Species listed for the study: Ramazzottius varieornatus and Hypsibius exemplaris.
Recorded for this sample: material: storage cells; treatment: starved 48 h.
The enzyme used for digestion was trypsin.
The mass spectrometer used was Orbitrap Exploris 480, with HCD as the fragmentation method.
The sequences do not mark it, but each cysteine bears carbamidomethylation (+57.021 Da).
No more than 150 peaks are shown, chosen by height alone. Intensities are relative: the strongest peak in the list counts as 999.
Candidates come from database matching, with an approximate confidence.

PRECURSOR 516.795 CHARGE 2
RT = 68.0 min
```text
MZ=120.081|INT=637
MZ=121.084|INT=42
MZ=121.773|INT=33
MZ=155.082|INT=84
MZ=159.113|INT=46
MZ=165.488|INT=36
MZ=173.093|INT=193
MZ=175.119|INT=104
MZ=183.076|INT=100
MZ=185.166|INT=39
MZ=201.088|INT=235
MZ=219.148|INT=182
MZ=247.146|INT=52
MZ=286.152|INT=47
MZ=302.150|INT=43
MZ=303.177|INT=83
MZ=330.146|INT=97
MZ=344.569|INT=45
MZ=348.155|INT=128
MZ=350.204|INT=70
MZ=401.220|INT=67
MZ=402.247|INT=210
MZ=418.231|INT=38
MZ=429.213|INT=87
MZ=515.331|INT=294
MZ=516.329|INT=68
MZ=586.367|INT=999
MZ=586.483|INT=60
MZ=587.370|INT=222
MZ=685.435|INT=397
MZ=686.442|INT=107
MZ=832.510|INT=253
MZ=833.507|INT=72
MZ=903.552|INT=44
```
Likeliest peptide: EAFVAIVQR, confident
Modified residues: none | Molecular formula: C47H77N13O13 | Calculated monoisotopic mass: 1031.5764 Da | Explained intensity: 82% | Backbone bonds with an ion: 7 of 8 | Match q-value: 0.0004 | From protein: Uncharacterized protein YgeA (BV898_14409, A0A9X6N8U9) | Protein positions: 177-185 | Taxon: Hypsibius exemplaris | Measured neutral mass: 1031.575 Da | Order taken from the database: A5-I6
Labelled peaks: 175.119 is y(1), 303.177 is y(2), 402.247 is y(3), 586.367 is y(5), 685.435 is y(6), 832.510 is y(7), 903.552 is y(8), 201.088 is b(2), 348.155 is b(3), 286.152 is y(2)-NH3, 183.076 is b(2)-H2O, 330.146 is b(3)-H2O, 429.213 is b(4)-H2O, 173.093 is a(2), 219.148 is internal FV-CO, 247.146 is internal FV, 120.081 is Imm-F, 121.084 is Imm-F isotope, 587.370 is y(5) isotope, 686.442 is y(6) isotope, 833.507 is y(7) isotope